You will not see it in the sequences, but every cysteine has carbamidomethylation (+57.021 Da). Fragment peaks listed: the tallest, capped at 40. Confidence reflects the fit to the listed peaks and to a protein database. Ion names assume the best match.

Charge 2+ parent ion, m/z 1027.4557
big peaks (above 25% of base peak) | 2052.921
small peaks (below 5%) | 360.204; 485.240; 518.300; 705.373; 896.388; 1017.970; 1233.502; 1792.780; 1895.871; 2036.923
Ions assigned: y14++ at 896.388; y9 at 1233.502
Suggested sequence: YVLKDDSPYCVTCYDR (confidence 0.60)

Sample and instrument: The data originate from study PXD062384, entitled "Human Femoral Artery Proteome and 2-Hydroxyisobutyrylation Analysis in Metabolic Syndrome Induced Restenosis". Sample source (organism): Homo sapiens. The proteins had been digested by trypsin. Spectra were acquired on timsTOF Pro. Where isotope peaks gave a fragment's charge, it was converted to its singly charged m/z.